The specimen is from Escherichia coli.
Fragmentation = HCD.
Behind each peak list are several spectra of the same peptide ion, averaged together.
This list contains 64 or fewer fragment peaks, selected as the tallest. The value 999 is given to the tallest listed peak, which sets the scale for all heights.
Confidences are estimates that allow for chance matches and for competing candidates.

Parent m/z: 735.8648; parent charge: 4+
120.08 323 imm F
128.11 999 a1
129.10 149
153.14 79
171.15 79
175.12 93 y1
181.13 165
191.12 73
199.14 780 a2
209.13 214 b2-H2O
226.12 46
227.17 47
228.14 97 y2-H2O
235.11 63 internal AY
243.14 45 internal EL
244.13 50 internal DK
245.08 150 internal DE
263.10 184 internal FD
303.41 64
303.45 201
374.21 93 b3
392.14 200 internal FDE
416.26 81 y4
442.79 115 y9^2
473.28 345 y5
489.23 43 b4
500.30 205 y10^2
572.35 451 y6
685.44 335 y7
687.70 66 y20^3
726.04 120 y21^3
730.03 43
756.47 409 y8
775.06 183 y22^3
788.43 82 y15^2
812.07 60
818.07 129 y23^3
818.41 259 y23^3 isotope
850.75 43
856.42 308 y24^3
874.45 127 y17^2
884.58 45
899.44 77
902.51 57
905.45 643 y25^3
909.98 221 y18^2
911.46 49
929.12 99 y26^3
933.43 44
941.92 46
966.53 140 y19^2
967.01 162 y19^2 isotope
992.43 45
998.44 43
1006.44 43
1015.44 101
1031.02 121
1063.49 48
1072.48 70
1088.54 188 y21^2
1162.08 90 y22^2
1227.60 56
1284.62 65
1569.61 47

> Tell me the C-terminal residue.
Arginine, written R.

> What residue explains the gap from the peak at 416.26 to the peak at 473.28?
The separation is 57.02, consistent with glycine (G) at residue mass 57.02.

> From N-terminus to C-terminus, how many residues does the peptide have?
It has 27 residues.

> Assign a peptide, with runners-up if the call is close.
(+42.01)-LAFDEFDELAGDRAYADDKAIVGGIAR
Confidence: 0.99

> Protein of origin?
Acetyl-coenzyme A carboxylase carboxyl transferase subunit alpha (accA, P0ABD5), residues 81 to 107.

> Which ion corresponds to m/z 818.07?
mz=818.07; ion=y23^3; description=the last 23 residues (EFDELAGDRAYADDKAIVGGIAR), charge 3+

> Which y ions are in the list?
y1, y4, y5, y6, y7, y8, y9, y10, y15, y17, y18, y19, y20, y21, y22, y23, y24, y25 and y26.